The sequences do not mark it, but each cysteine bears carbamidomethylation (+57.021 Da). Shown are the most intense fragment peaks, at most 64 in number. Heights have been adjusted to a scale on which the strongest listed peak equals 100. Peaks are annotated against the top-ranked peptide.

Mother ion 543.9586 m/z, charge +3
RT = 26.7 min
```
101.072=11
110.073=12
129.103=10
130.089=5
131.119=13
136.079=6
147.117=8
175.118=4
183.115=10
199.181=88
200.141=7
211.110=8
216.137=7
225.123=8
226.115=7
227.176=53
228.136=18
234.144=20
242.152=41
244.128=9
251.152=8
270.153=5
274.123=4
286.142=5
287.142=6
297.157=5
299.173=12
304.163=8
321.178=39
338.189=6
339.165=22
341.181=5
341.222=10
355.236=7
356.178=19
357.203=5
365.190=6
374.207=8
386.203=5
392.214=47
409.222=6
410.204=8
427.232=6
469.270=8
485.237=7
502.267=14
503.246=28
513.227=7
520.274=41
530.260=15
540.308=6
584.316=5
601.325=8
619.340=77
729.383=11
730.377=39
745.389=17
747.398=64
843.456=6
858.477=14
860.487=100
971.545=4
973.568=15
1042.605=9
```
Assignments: 175.118 is y1 +R, 304.163 is y2 +E, 530.260 is y4 +PE, 745.389 is y6 +SK, 858.477 is y7 +L, 971.545 is y8 +I, 1042.605 is y9 +A, 274.123 is b2 +LC, 287.142 is y2-NH3, 513.227 is y4-NH3
Best hit: LCAATAAILSKPEER, probable
PTMs: only the fixed ones; Formula: C69H120N20O23S; Cleavages seen: 8 of 14; Observed mass: 1628.854 Da; Order not fixed by the main ion series: L1-C2, A3-A6, S10-K11, P12-E13
Probable co-eluting peptide: LLLQVQASSK (2+), giving 227.176 is b2, 234.144 is y2, 321.178 is y3, 392.214 is y4, 520.274 is y5, 619.340 is y6, 860.487 is y8, 973.568 is y9

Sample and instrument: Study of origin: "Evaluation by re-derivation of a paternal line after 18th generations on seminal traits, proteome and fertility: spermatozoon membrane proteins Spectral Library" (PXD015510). Taxon: Oryctolagus cuniculus cuniculus. Experimental condition: strain: paternal line R; material: spermatozoa. Digested with trypsin. Recorded on TripleTOF 5600.